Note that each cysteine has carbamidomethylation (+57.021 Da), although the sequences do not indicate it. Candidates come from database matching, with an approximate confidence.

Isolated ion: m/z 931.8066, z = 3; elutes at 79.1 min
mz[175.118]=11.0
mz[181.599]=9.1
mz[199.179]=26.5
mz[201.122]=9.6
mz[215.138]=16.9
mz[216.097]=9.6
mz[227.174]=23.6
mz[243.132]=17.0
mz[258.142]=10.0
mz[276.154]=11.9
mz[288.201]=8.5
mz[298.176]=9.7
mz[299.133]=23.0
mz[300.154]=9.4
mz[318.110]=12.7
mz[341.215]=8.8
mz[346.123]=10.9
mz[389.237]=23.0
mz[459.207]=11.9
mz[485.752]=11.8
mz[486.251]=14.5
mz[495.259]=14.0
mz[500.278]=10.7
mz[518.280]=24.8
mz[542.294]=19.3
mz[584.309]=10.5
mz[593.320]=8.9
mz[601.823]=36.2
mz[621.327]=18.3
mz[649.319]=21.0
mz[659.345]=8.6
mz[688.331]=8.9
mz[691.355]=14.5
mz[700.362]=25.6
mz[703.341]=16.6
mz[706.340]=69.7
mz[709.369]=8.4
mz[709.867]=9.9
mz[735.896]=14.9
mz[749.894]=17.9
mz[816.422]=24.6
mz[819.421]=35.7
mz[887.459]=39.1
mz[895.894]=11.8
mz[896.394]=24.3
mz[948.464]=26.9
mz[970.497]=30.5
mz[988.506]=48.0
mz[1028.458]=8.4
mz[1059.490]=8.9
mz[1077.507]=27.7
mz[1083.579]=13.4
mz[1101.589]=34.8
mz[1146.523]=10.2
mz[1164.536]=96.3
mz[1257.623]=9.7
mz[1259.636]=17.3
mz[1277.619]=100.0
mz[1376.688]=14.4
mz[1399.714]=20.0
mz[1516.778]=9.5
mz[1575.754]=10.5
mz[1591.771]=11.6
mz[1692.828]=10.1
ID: KAM[Oxidation]LQDIATLTGGTVISEEIGMELEK - high, 99%
Modified residues: oxidation on M3
Molecular formula: C119H205N29O43S2
Calculated monoisotopic mass: 2792.4187 Da
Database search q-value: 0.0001
Measured neutral mass: 2792.398 Da
Order not shown by the fragments: K1-D6, G12-T14, E25-K26
Peaks accounted for:
201.122 internal TV
215.138 internal TL
216.097 internal TGG
243.132 internal EI
258.142 y2-18
276.154 y2
300.154 internal DIA
318.110 internal GME
346.123 internal SEE
389.237 y3
459.207 internal ISEE
485.752 b9-18^2
486.251 b9-18^2+i
518.280 y4
542.294 b10-18^2
601.823 b11^2
621.327 b12-18^2
649.319 y5
688.331 y6-18
700.362 b14-18^2
703.341 b6
706.340 y6
709.369 b14^2
709.867 b14^2+i
749.894 b15-18^2
816.422 b7
819.421 y7
887.459 b8
948.464 y8
970.497 b9-18
988.506 b9
1059.490 y9-18
1077.507 y9
1083.579 b10-18
1101.589 b10
1146.523 y10-18
1164.536 y10
1259.636 b24^2
1277.619 y11
1376.688 y12
1399.714 b14-18
1591.771 y15
1692.828 y16

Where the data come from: The digestion used trypsin. Instrument used: Orbitrap Fusion Lumos. Fragmentation used: HCD.